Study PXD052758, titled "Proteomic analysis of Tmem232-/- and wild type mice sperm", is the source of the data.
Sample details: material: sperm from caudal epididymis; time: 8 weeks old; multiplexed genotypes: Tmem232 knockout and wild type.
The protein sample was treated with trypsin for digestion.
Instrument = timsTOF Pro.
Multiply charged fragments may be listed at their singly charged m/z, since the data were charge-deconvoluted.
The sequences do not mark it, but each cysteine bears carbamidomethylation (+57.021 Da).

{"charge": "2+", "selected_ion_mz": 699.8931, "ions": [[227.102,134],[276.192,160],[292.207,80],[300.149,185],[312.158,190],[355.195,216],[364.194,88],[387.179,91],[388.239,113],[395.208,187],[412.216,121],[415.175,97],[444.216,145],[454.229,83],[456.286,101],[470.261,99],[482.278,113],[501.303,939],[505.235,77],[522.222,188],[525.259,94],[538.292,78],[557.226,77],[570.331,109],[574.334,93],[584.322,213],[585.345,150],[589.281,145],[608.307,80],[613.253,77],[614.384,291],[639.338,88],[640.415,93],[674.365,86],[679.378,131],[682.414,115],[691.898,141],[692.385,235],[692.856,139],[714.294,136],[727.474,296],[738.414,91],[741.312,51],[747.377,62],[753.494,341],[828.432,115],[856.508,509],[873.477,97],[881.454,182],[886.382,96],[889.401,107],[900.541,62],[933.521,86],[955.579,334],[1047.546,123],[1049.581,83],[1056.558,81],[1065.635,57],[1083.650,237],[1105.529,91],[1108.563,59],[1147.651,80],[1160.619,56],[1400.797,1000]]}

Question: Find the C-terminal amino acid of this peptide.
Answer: K (lysine).

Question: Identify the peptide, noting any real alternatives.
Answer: DTVQVELIPEKK
Certainty: 99%

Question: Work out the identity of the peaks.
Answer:
501.303: y4
856.508: y7
955.579: y8
727.474: y6
614.384: y5
1083.650: y9
355.195: PEK internal
881.454: b8-NH3
444.216: b4
470.261: QVEL internal
525.259: b5-H2O
1065.635: y9-H2O

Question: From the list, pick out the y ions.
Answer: y4, y5, y6, y7, y8 and y9.